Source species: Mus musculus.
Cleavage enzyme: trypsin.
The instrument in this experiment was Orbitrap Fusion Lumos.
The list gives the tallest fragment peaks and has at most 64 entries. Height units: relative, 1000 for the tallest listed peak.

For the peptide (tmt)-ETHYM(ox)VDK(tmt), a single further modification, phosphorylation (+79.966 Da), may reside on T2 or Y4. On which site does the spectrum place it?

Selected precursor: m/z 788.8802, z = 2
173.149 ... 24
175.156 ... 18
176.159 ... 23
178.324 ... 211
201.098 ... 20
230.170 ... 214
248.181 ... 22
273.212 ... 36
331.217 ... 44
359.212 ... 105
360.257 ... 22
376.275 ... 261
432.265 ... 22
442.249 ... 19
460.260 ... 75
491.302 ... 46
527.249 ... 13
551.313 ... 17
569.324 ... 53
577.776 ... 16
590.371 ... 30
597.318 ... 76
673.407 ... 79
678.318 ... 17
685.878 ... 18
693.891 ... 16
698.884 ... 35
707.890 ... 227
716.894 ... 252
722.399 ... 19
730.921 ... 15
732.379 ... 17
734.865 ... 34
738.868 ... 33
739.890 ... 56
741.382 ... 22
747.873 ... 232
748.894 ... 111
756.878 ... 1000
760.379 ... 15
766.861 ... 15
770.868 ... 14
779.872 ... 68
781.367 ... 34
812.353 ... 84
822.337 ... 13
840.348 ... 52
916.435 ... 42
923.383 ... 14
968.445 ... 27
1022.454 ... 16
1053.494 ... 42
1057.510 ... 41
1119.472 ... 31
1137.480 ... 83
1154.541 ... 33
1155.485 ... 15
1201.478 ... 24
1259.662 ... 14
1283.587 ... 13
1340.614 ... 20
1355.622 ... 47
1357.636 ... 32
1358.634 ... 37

The peptide is (tmt)-ETHY(ph)M(ox)VDK(tmt); the site is Y4. b2+ at 460.260 and b3+ at 597.318 will fit Y4 but will not fit T2.

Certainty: firm, 99%
Annotated peaks: 376.275 y1+, 491.302 y2+, 590.371 y3+, 359.212 b1+, 460.260 b2+, 597.318 b3+, 840.348 b4+, 1201.478 b7+, 673.407 y4-CH4SO+, 916.435 y5-CH4SO+, 1053.494 y6-CH4SO+, 1154.541 y7-CH4SO+, 442.249 b2-H2O+, 822.337 b4-H2O+, 923.383 b5-CH4SO+, 1022.454 b6-CH4SO+, 1137.480 b7-CH4SO+, 331.217 a1+, 432.265 a2+, 569.324 a3+, 812.353 a4+, 739.890 p-H3PO4++, 756.878 p-CH4SO++, 779.872 p-H2O++, 230.170 whole tag